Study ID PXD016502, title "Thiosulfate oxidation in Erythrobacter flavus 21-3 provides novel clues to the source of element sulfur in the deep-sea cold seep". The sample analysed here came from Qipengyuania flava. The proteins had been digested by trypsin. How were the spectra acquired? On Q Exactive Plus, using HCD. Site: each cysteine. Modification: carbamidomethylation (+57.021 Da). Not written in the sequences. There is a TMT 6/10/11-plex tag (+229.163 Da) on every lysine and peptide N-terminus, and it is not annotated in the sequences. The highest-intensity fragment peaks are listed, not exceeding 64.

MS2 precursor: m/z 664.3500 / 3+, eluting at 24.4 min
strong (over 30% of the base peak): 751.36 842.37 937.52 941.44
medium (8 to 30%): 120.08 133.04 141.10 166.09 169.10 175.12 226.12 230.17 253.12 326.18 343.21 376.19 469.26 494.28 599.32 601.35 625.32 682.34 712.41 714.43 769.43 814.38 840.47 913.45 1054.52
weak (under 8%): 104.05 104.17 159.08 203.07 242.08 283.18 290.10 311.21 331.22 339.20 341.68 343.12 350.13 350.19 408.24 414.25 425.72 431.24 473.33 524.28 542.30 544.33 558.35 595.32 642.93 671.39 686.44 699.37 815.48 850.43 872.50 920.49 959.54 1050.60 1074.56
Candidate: TYMGCVLPAGLGQAPAR, 99%
Formula: C84[13C]4H144N23[15N]O24S2 | Bond coverage: 15 of 16 | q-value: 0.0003 | Species: Qipengyuania flava | Order taken from the database: P15-A16
Assigned peaks: y1+ 175.12, y3+ 343.21, y4+ 414.25, y5+ 542.30, y6+ 599.32, y7+ 712.41, y8+ 769.43, y9+ 840.47, y10+ 937.52, y10++ 469.26, y11+ 1050.60, b1+ 331.22, b2+ 494.28, b3+ 625.32, b4+ 682.34, b5+ 842.37, b6+ 941.44, b7+ 1054.52, y3-NH3+ 326.18, y10-NH3+ 920.49, a5+ 814.38, a6+ 913.45, internal PA-CO 141.10, internal PA 169.10, internal PAG 226.12, internal LPAG 339.20, internal PAGLGQ 524.28, imm M 104.05, imm C(cam) 133.04, whole tag 230.17